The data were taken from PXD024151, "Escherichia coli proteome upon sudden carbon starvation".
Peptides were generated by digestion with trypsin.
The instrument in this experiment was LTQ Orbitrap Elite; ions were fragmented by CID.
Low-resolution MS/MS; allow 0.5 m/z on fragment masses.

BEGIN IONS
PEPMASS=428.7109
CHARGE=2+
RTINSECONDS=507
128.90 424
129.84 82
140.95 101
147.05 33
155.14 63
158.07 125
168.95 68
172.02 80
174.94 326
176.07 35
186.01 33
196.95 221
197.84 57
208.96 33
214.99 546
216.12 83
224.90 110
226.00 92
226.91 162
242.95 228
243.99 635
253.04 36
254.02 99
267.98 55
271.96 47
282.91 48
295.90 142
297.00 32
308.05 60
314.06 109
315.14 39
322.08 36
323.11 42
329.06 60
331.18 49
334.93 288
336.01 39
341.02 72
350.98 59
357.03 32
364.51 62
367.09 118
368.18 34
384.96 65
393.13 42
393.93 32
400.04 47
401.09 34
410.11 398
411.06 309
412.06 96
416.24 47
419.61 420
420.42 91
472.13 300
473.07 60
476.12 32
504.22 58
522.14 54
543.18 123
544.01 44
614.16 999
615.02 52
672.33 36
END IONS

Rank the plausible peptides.
#1 ELAAHC(cam)R | 99%

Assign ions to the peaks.
m/z 174.94: y1
m/z 334.93: y2
m/z 472.13: y3
m/z 543.18: y4
m/z 614.16: y5
m/z 242.95: b2
m/z 314.06: b3
m/z 522.14: b5
m/z 158.07: y1-NH3
m/z 367.09: b4-H2O
m/z 504.22: b5-H2O
m/z 214.99: a2
m/z 419.61: prec-H2O 2+
m/z 368.18: b4-H2O 13C
m/z 473.07: y3 13C
m/z 544.01: y4 13C
m/z 615.02: y5 13C

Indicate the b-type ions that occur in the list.
b2, b3 and b5.

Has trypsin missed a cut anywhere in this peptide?
None.

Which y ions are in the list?
y1, y2, y3, y4 and y5.

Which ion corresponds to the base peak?
The ion y5 accounts for m/z 614.16: the last 5 residues (AAHCR), charge 1+.